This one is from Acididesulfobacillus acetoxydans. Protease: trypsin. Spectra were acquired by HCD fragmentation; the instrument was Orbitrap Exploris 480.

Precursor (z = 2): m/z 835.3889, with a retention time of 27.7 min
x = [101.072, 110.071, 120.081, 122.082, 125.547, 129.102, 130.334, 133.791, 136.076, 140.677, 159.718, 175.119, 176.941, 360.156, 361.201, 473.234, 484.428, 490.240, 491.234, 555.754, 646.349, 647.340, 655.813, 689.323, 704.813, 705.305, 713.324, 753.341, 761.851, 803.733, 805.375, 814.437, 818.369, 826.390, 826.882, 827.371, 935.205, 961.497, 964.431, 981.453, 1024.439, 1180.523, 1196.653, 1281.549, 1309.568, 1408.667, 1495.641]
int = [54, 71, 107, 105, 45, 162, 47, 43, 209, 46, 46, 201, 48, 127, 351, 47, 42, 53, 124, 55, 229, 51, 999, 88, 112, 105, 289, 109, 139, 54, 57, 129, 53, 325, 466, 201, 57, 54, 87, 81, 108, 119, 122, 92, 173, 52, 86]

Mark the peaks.
175.12 -> y1, 361.20 -> y2, 490.24 -> y3, 646.35 -> y4, 981.45 -> y7, 491.23 -> y7^2+, 555.75 -> y8^2+, 655.81 -> y10^2+, 713.32 -> y11^2+, 761.85 -> y12^2+, 360.16 -> b3, 473.23 -> b4, 689.32 -> b6, 1024.44 -> b9, 1180.52 -> b10, 1309.57 -> b11, 1495.64 -> b12, 964.43 -> y7-NH3, 704.81 -> y11-NH3^2+, 753.34 -> y12-NH3^2+, 826.39 -> precursor-H2O^2+, 826.88 -> precursor-NH3^2+, 120.08 -> immonium F, 136.08 -> immonium Y

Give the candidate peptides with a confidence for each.
FPDLSEGYDREWR [99%]

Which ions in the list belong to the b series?
b3, b4, b6, b9, b10, b11 and b12.

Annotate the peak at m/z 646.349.
The identity of the m/z 646.349 peak is y4: the last 4 residues (REWR), charge 1+.

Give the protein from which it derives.
Purine nucleoside phosphorylase (DEACI_2543, A0A8S0W8U4), residues 160 to 172.

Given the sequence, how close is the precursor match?
Referenced to the computed m/z of 835.3839, the error is +6.0 ppm.